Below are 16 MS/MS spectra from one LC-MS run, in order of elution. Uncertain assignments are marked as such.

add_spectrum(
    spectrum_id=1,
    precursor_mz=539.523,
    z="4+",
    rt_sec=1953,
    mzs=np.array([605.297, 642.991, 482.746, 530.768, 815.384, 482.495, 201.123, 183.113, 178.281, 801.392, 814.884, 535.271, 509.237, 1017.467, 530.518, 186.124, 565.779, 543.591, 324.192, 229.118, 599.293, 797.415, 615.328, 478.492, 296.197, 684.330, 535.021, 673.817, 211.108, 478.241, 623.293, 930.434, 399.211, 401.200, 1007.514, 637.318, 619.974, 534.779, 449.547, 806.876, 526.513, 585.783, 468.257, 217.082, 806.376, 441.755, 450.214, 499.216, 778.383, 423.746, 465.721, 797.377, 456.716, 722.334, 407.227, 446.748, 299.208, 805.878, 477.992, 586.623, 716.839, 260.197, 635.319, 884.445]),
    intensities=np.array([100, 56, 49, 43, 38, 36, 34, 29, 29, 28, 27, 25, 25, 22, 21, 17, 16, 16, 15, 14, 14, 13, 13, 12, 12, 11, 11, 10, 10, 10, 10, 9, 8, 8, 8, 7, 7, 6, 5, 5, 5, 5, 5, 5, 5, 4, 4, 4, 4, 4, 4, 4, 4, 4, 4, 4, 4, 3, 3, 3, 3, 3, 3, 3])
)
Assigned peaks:
260.20 y2
615.33 y5
801.39 y7
401.20 y7++
930.43 y8
465.72 y8++
1017.47 y9
509.24 y9++
565.78 y10++
623.29 y11++
673.82 y12++
449.55 y12+++
814.88 y15++
543.59 y15+++
605.30 y17+++
642.99 y18+++
482.50 y18++++
229.12 b2
456.72 y8-H2O++
806.38 y15-NH3++
211.11 b2-H2O
324.19 b3-H2O
446.75 b9-H2O++
1007.51 b10-H2O
805.88 b16-NH3++
201.12 a2
535.02 parent-H2O++++
535.27 parent-NH3++++
186.12 int GK
217.08 int TD
299.21 int IGK
499.22 int PANTD
482.75 y18++++ isotope
806.88 y15-NH3++ isotope
815.38 y15++ isotope
Candidate: EVIGKPANTDISEGESMHLK - 0.99
Intensity explained: 69%
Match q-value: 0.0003
Protein match: Putative sigma L-dependent transcriptional regulator YqiR (yqiR, P54529)

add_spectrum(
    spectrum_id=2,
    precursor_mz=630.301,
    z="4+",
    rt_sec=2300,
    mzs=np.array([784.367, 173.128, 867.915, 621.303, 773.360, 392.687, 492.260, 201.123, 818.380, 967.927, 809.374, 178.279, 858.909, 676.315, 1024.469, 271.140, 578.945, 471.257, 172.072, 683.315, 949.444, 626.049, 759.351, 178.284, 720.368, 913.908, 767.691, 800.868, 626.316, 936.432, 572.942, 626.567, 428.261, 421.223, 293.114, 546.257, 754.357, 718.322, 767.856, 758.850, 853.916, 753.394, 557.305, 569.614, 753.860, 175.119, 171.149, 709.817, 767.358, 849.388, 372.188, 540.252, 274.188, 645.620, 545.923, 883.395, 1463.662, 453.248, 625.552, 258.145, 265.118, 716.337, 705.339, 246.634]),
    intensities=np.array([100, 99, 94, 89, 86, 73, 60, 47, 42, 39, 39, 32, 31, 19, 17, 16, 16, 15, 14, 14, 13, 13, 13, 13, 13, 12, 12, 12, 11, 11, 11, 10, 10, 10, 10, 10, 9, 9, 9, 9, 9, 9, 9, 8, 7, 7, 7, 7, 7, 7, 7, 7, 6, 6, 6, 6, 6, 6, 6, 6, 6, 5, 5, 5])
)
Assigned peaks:
175.12 y1
274.19 y2
421.22 y3
492.26 y4
246.63 y4++
621.30 y5
784.37 y6
392.69 y6++
1463.66 y13
800.87 y14++
967.93 y17++
645.62 y17+++
1024.47 y18++
683.32 y18+++
716.34 y19+++
754.36 y20+++
773.36 y21+++
201.12 b2
258.15 b3
372.19 b4
471.26 b5
818.38 b16++
545.92 b16+++
867.92 b17++
578.95 b17+++
949.44 b18++
676.32 b19+++
428.26 y4-CH4SO
557.31 y5-CH4SO
720.37 y6-CH4SO
453.25 b5-H2O
809.37 b16-H2O++
858.91 b17-H2O++
173.13 a2
626.05 parent-NH3++++
172.07 int GN
265.12 int YE-CO
271.14 int VGN
293.11 int YE
546.26 b16+++ isotope
Candidate: TVGNVIGNYHPHGDSSVYEAM[+15.9949]VR - 0.99
Intensity explained: 82%
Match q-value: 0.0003
Protein match: DNA topoisomerase 4 subunit A (parC, Q45066)

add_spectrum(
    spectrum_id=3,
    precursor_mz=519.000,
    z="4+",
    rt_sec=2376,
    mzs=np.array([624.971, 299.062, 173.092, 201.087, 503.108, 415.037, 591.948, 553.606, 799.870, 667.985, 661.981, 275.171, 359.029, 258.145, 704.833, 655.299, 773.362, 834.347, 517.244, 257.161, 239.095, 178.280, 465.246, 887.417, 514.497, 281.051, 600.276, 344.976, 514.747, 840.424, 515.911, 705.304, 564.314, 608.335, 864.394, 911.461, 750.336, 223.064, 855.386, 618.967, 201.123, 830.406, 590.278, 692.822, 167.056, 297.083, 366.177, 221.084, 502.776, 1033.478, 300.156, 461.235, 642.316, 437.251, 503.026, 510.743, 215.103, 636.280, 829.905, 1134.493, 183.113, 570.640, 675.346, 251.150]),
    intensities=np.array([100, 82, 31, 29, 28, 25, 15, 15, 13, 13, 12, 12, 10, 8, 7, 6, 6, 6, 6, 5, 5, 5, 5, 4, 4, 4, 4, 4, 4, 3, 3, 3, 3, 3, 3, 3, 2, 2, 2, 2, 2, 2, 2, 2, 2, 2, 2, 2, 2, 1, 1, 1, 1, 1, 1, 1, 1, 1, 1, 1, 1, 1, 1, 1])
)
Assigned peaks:
275.17 y2
461.24 y4
590.28 y5
705.30 y6
834.35 y7
1033.48 y9
517.24 y9++
655.30 y11++
704.83 y12++
773.36 y13++
515.91 y13+++
829.91 y14++
553.61 y14+++
887.42 y15++
591.95 y15+++
624.97 y16+++
667.99 y17+++
201.09 b2
300.16 b3
911.46 b8
600.28 b16+++
257.16 y2-H2O
258.15 y2-NH3
173.09 a2
514.50 parent-H2O++++
514.75 parent-NH3++++
215.10 int VD
251.15 int LH
366.18 int DLH
465.25 int VDLH
830.41 y14++ isotope
Candidate: AEVDLHVFEAKEDEADQK - 0.99
Intensity explained: 57%
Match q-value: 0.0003
Protein match: Surfactin synthase subunit 2 (srfAB, Q04747)

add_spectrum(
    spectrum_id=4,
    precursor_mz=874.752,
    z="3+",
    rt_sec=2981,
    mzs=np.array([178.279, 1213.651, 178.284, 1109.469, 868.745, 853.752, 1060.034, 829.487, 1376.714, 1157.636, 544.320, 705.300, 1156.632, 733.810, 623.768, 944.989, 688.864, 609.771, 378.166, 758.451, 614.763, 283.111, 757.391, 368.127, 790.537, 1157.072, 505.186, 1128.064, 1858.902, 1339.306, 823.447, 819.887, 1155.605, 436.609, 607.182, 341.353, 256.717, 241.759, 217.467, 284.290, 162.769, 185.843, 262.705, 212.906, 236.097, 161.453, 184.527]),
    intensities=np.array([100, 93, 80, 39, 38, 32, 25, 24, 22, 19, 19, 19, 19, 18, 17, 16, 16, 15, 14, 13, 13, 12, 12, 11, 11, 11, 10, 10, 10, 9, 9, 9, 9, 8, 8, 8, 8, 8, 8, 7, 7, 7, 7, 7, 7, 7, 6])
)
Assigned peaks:
544.32 y6
758.45 y8
829.49 y9
1156.63 y12
1213.65 y13
1376.71 y14
688.86 y14++
757.39 y15++
1128.06 y21++
368.13 b3
505.19 b4
1109.47 b9
623.77 b10++
705.30 b11++
733.81 b12++
614.76 b10-H2O++
283.11 a2
868.75 parent-H2O+++
378.17 int TEF
1157.64 y12 isotope
Candidate: M[+15.9949]YGHTEFINHYGPTEATIGAIAGR - 0.90
Intensity explained: 50%
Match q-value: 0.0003
Protein match: Surfactin synthase subunit 2 (srfAB, Q04747)

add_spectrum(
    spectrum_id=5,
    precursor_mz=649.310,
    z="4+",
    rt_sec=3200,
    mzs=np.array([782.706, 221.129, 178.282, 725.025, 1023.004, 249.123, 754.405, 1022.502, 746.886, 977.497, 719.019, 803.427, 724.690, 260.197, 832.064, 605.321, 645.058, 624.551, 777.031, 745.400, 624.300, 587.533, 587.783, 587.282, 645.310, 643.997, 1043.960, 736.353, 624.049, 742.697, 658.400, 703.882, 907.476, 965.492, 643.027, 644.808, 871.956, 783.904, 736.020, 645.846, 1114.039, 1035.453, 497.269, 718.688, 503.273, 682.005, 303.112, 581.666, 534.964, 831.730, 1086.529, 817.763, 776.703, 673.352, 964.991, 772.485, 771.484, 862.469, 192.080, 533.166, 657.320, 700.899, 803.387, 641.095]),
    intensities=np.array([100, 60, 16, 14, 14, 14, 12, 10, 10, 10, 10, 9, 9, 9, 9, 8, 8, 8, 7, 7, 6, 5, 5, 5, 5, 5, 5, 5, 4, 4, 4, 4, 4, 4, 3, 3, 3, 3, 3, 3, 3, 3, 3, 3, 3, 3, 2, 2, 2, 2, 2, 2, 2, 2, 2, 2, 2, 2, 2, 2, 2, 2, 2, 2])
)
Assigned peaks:
260.20 y2
605.32 y5
673.35 y11++
746.89 y12++
803.43 y13++
871.96 y14++
907.48 y15++
964.99 y16++
1022.50 y17++
682.01 y17+++
1086.53 y18++
724.69 y18+++
782.71 y19+++
587.28 y19++++
831.73 y20+++
624.05 y20++++
249.12 b2
221.13 a2
644.81 parent-H2O++++
645.06 parent-NH3++++
303.11 int C[+71.0371]Q
533.17 int C[+71.0371]QDD
587.53 y19++++ isotope
587.78 y19++++ 2nd isotope
624.30 y20++++ isotope
624.55 y20++++ 2nd isotope
645.31 parent-NH3++++ isotope
725.03 y18+++ isotope
965.49 y16++ isotope
1023.00 y17++ isotope
Candidate: TFC[+71.0371]QDDAHIFVREDQIESEIK - 0.90
Protein match: Threonine--tRNA ligase 2 (thrZ, P18256)

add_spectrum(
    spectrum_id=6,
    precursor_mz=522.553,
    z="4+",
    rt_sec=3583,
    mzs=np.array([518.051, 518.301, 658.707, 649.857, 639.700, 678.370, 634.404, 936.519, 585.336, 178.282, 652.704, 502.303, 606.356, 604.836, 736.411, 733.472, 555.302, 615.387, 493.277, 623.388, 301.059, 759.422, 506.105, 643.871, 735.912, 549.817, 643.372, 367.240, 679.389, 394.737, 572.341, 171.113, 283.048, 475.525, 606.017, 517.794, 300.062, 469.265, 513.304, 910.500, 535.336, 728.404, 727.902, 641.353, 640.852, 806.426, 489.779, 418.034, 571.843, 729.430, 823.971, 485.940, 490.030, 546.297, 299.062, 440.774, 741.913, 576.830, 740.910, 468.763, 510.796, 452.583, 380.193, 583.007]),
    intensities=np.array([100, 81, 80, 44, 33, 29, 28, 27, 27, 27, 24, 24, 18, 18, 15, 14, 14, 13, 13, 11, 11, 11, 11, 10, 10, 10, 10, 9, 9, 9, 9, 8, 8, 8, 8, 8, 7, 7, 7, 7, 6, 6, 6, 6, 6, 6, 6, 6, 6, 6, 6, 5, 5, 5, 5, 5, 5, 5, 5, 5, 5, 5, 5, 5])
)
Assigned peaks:
936.52 y8
468.76 y8++
759.42 y13++
606.02 y16+++
639.70 y17+++
658.71 y18+++
171.11 b2
910.50 b9
823.97 b16++
518.05 parent-H2O++++
518.30 parent-NH3++++
Candidate: IGTAVKPENLKPGDILFFK - 0.90
Intensity explained: 39%
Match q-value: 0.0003
Protein match: Gamma-DL-glutamyl hydrolase (pgdS, P96740)

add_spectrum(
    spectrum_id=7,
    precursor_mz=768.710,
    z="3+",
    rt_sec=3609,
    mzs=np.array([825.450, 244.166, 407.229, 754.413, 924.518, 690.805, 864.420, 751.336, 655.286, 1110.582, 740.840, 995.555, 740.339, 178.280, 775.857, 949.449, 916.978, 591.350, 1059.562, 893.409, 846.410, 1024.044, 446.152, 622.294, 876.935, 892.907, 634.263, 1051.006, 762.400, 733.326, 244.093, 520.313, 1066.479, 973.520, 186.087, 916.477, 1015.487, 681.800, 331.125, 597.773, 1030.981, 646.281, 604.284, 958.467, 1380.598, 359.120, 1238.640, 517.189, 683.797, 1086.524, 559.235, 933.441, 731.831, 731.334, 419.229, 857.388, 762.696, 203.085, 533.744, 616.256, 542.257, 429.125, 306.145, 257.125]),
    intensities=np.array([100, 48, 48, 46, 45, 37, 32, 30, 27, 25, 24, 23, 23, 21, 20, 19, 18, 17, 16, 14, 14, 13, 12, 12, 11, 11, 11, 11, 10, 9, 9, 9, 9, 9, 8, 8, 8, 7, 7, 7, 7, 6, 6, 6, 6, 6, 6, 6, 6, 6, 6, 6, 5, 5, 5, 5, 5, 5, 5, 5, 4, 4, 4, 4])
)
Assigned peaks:
244.17 y2
407.23 y3
520.31 y4
591.35 y5
754.41 y6
825.45 y7
924.52 y8
995.56 y9
1110.58 y10
1238.64 y11
622.29 b5
751.34 b6
864.42 b7
1066.48 b9
533.74 b9++
597.77 b10++
655.29 b11++
1380.60 b12
690.81 b12++
740.34 b13++
775.86 b14++
857.39 b15++
892.91 b16++
949.45 b17++
1030.98 b18++
1015.49 y18-NH3++
604.28 b5-H2O
733.33 b6-H2O
846.41 b7-H2O
933.44 b8-H2O
646.28 b11-H2O++
681.80 b12-H2O++
731.33 b13-H2O++
731.83 b13-NH3++
244.09 int DQ
306.15 int AYA
331.13 int SDQ
359.12 int DQD
419.23 int AYAL
446.15 int SDQD
740.84 b13++ isotope
893.41 b16++ isotope
Candidate: EQHNLEISDQDAVAYALYPK - 0.99
Intensity explained: 80%
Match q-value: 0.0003
Protein match: Pyruvate carboxylase (pyc, Q9KWU4)

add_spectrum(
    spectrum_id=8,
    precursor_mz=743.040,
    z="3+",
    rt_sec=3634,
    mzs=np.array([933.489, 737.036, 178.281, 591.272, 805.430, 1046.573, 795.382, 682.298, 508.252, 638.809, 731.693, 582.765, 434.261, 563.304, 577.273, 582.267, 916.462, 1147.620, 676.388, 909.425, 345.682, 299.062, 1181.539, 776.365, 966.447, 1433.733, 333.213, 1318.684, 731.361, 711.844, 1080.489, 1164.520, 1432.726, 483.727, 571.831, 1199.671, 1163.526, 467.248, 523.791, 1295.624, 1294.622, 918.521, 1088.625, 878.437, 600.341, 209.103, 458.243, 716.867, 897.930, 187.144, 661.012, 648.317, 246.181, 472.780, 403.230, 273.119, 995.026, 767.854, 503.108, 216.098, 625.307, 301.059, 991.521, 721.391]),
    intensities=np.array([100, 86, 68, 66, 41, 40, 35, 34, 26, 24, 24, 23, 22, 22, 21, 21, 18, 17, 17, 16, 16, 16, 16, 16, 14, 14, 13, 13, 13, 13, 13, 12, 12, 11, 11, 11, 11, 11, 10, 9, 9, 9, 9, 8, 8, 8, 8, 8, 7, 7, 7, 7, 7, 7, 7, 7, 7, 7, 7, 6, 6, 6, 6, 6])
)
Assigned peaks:
246.18 y2
333.21 y3
434.26 y4
563.30 y5
676.39 y6
805.43 y7
933.49 y8
467.25 y8++
1046.57 y9
523.79 y9++
1147.62 y10
1318.68 y12
1432.73 y13
716.87 y13++
209.10 b2
508.25 b5
682.30 b6
795.38 b7
909.43 b8
966.45 b9
483.73 b9++
1080.49 b10
1181.54 b11
591.27 b11++
1294.62 b12
711.84 b13++
776.37 b14++
916.46 y8-NH3
458.24 y8-H2O++
1163.53 b11-H2O
1164.52 b11-NH3
582.27 b11-H2O++
582.77 b11-NH3++
638.81 b12-H2O++
767.85 b14-NH3++
737.04 parent-H2O+++
216.10 int NT
273.12 int GNT
1295.62 b12 isotope
1433.73 y13 isotope
Candidate: HAADLC[+71.0371]INGNTIQEIETSVK - 0.90
Protein match: DegV domain-containing protein YitS (yitS, P70945)

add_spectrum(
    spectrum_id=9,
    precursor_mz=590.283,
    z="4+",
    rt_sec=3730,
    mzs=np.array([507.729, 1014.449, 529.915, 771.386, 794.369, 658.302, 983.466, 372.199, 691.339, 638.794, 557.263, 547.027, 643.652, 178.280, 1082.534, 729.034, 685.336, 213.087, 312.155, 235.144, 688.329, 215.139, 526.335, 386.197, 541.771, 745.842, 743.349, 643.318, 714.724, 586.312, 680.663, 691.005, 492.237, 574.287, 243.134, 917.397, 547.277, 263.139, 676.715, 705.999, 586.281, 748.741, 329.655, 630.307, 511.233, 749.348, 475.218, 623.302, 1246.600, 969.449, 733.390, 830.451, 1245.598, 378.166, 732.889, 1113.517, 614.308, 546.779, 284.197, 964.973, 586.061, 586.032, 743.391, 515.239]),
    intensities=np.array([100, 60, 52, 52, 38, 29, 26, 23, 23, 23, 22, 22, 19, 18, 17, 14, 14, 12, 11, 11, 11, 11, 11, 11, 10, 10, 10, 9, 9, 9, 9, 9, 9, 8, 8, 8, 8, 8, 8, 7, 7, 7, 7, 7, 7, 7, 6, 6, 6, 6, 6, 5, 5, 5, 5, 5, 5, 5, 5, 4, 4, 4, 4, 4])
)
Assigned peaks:
515.24 y4
614.31 y5
743.35 y6
917.40 y7
1014.45 y8
507.73 y8++
1113.52 y9
557.26 y9++
638.79 y10++
688.33 y11++
745.84 y12++
794.37 y13++
529.92 y13+++
706.00 y17+++
243.13 b2
511.23 b4
658.30 b5
329.66 b5++
771.39 b6
386.20 b6++
983.47 b8
492.24 b8++
1082.53 b9
541.77 b9++
1245.60 b10
623.30 b10++
215.14 a2
630.31 a5
743.39 a6
213.09 int PD
235.14 int VY-CO
263.14 int VY
312.16 int PDV
378.17 int DVY
475.22 int PDVY
574.29 int PDVYV
1246.60 b10 isotope
Candidate: IEMHFLPDVYVPC[+71.0371]EVC[+71.0371]HGK - 0.90
Protein match: UvrABC system protein A (uvrA, O34863)

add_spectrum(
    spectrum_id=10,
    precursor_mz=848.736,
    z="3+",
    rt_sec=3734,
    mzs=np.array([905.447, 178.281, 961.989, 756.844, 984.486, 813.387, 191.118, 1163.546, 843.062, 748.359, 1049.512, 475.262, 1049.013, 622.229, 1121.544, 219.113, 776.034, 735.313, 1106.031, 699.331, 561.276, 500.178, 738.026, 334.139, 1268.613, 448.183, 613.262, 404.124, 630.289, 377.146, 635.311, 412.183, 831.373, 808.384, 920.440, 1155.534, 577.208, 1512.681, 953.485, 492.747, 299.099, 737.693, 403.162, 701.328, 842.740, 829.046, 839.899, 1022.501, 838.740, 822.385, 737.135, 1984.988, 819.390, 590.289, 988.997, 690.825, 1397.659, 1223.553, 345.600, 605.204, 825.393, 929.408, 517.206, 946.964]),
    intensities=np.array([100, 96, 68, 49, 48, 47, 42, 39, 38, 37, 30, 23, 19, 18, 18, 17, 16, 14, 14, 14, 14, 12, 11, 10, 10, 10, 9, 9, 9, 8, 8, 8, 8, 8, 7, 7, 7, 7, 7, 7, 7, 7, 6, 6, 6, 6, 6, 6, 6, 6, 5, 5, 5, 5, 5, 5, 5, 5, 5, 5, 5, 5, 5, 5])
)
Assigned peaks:
475.26 y4
590.29 y5
748.36 y7
984.49 y9
492.75 y9++
1121.54 y10
561.28 y10++
1268.61 y11
1397.66 y12
699.33 y12++
1512.68 y13
756.84 y13++
813.39 y14++
905.45 y16++
961.99 y17++
1049.01 y18++
1106.03 y19++
737.69 y19+++
1163.55 y20++
776.03 y20+++
219.11 b2
334.14 b3
448.18 b4
622.23 b5
735.31 b6
690.83 y12-NH3++
839.90 y15-H2O++
605.20 b5-NH3
831.37 b7-NH3
191.12 a2
842.74 parent-H2O+++
843.06 parent-NH3+++
377.15 int FDN
404.12 int DNC[+71.0371]
517.21 int DNC[+71.0371]L
738.03 y19+++ isotope
1049.51 y18++ isotope
Candidate: AFDNC[+71.0371]LLAIDEFHHVSADVNSR - 0.90
Protein match: Putative ATP-dependent helicase YeeB (yeeB, O34469)

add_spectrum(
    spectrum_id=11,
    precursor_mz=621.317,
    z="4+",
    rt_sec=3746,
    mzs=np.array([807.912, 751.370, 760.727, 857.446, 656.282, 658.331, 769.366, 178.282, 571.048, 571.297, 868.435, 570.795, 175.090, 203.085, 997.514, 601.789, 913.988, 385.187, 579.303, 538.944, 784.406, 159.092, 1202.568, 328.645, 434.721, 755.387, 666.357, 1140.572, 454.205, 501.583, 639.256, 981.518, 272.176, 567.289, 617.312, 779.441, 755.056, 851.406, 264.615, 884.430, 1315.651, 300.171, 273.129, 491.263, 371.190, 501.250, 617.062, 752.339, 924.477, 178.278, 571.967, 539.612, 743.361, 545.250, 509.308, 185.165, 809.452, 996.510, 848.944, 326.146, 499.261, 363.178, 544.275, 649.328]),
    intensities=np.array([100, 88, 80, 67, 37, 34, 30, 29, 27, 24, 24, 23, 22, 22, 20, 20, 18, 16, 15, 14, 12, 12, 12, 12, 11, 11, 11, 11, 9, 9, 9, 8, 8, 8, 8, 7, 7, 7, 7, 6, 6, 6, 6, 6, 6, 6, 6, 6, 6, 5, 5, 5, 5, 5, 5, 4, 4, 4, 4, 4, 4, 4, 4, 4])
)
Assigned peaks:
509.31 y4
809.45 y7
924.48 y8
544.28 y9++
1202.57 y10
601.79 y10++
1315.65 y11
658.33 y11++
751.37 y12++
501.25 y12+++
807.91 y13++
538.94 y13+++
857.45 y14++
571.97 y14+++
913.99 y15++
760.73 y19+++
570.80 y19++++
784.41 y20+++
203.09 b2
656.28 b6
769.37 b7
868.44 b8
981.52 b9
649.33 y11-H2O++
639.26 b6-NH3
752.34 b7-NH3
851.41 b8-NH3
175.09 a2
617.06 parent-NH3++++
272.18 int IW-CO
300.17 int IW
326.15 int PNN
454.21 int PNNQ
567.29 int PNNQL
666.36 int PNNQLV
159.09 imm W
501.58 y12+++ isotope
571.05 y19++++ isotope
571.30 y19++++ 2nd isotope
617.31 parent-NH3++++ isotope
Candidate: MAPNNQLVIWLDYDKGDSFKK - 0.99
Intensity explained: 79%
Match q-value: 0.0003
Protein match: Protein translocase subunit SecDF (secDF, O32047)

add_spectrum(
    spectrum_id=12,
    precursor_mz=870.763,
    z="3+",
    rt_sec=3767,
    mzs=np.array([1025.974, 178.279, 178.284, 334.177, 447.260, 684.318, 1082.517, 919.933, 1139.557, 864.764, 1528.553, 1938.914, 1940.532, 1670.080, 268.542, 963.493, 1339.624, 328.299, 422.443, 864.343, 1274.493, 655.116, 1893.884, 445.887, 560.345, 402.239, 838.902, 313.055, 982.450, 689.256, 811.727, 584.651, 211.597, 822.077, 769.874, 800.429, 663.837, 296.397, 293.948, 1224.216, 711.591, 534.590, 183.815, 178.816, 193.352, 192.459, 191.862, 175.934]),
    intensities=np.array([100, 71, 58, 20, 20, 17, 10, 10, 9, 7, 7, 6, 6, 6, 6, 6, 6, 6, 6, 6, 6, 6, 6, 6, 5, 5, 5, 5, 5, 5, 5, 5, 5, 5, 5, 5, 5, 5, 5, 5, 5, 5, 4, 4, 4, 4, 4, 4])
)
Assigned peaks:
769.87 y13++
919.93 y15++
1025.97 y17++
1082.52 y18++
334.18 b3
447.26 b4
560.35 b5
864.76 parent-H2O+++
Candidate: GLYLIPDYHNPTTSFMSVENRR - 0.60

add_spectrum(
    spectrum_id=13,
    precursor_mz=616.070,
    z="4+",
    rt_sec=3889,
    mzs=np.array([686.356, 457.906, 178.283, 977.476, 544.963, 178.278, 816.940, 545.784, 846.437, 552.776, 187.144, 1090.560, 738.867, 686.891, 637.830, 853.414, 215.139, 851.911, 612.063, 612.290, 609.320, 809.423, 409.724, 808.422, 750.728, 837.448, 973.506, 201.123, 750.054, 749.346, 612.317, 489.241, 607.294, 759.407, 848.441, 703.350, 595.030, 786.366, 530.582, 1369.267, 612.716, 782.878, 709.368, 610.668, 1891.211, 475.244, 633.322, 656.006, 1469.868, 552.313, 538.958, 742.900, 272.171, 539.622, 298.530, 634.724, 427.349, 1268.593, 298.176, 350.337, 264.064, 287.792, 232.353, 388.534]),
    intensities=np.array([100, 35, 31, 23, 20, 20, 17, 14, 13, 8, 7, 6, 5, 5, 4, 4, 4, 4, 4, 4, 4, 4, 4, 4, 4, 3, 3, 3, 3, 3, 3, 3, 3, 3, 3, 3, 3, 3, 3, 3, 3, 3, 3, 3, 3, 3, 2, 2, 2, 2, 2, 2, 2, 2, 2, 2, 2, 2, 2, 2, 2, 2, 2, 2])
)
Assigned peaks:
272.17 y2
973.51 y8
552.78 y9++
609.32 y10++
637.83 y11++
686.36 y12++
457.91 y12+++
742.90 y13++
808.42 y14++
750.05 y19+++
846.44 b7
977.48 b8
489.24 b8++
1090.56 b9
545.78 b9++
552.31 b5-H2O
Candidate: NVKLDFEMIPGIMQSTQEKPR - 0.90
Intensity explained: 50%
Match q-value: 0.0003
Protein match: Polyketide biosynthesis 3-hydroxy-3-methylglutaryl-ACP synthase PksG (pksG, P40830)

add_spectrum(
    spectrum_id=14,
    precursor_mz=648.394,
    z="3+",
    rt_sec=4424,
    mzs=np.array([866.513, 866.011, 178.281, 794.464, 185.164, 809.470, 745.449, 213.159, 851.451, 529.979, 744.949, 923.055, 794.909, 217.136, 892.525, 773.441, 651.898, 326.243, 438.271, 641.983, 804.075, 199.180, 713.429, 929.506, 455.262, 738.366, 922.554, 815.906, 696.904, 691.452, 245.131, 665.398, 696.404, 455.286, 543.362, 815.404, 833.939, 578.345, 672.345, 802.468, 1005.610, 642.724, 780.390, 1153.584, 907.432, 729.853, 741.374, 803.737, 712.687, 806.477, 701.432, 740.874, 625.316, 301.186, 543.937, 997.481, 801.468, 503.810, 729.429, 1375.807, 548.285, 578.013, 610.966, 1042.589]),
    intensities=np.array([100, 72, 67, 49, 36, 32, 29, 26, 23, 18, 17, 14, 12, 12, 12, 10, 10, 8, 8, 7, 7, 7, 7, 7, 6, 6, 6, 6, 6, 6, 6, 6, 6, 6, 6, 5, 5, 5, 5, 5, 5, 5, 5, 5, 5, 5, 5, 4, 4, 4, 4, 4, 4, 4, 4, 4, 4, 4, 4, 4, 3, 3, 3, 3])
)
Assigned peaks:
691.45 y6
806.48 y7
651.90 y11++
701.43 y12++
744.95 y13++
809.47 y14++
866.01 y15++
922.55 y16++
213.16 b2
326.24 b3
455.29 b4
185.16 a2
642.72 parent-NH3+++
745.45 y13++ isotope
866.51 y15++ isotope
Candidate: VLLESVLRQVDGFVIKK - 0.99
Intensity explained: 46%
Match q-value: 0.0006
Protein match: Aconitate hydratase A (citB, P09339)

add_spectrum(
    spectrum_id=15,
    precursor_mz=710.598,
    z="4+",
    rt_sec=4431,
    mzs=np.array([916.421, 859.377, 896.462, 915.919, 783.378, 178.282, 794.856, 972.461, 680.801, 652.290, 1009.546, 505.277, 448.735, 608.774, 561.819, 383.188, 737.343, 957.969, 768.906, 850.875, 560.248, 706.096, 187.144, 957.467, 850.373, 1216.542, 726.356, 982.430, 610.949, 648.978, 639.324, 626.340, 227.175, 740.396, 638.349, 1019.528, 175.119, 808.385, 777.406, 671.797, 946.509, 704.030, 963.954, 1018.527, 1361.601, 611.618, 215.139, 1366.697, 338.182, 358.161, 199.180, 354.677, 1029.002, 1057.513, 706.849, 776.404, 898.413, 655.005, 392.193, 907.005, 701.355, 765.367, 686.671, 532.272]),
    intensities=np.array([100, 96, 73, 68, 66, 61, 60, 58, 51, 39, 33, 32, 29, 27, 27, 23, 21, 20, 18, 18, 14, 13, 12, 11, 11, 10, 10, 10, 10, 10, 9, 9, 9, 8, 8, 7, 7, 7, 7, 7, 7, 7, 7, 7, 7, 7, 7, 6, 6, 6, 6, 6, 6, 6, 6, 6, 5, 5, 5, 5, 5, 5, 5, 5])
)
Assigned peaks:
175.12 y1
532.27 y4
808.39 y6
982.43 y7
560.25 y8++
1216.54 y9
608.77 y9++
652.29 y10++
680.80 y11++
737.34 y12++
794.86 y13++
859.38 y14++
915.92 y15++
610.95 y15+++
972.46 y16++
1029.00 y17++
1057.51 y18++
338.18 b3
639.32 b6
726.36 b7
783.38 b8
392.19 b8++
896.46 b9
448.74 b9++
1009.55 b10
505.28 b10++
561.82 b11++
626.34 b12++
1366.70 b13
740.40 b14++
768.91 b15++
671.80 y11-H2O++
850.37 y14-H2O++
963.95 y16-NH3++
354.68 b7-H2O++
765.37 b8-H2O
383.19 b8-H2O++
706.10 parent-H2O++++
199.18 int IL-CO
227.18 int IL
358.16 int LED
850.88 y14-H2O++ isotope
916.42 y15++ isotope
Candidate: HISPGFSGILLEDIGSPHC[+71.0371]FEIEDR - 0.90
Protein match: NAD-dependent malic enzyme 1 (mleA, P54572)

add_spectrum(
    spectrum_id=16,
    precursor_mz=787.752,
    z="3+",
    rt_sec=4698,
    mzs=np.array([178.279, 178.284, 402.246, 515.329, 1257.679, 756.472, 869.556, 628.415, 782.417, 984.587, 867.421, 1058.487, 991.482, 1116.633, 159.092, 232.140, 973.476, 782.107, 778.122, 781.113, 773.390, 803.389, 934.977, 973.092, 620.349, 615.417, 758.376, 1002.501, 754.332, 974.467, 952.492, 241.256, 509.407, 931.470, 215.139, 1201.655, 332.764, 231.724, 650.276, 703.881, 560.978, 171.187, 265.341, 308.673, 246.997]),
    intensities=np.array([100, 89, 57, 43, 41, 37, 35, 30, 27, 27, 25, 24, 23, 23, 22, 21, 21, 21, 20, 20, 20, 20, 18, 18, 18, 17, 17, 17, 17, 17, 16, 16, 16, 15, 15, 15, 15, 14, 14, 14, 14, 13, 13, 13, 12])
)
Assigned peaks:
232.14 y2
402.25 y4
515.33 y5
628.42 y6
756.47 y7
869.56 y8
984.59 y9
1257.68 y12
991.48 b8
803.39 b14++
867.42 b15++
973.48 b8-H2O
Candidate: RYEQLVDSLGDTDIQLLGIGR - 0.90
Intensity explained: 35%
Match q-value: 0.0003
Protein match: Glucosamine-6-phosphate deaminase 1 (nagB, O35000)

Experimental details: This sample is of Bacillus subtilis subsp. subtilis str. 168 origin. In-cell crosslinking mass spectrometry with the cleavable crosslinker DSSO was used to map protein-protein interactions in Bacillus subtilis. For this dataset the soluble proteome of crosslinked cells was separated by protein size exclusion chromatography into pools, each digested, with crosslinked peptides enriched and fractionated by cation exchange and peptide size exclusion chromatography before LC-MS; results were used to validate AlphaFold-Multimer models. Conditions of this sample: strain: 168; material: cells, soluble proteome; treatment: in-cell crosslinking with DSSO; extract: crosslinked peptides enriched by cation exchange and size exclusion chromatography. Peptides were produced with trypsin as the protease. Spectrometer: Orbitrap Fusion Lumos.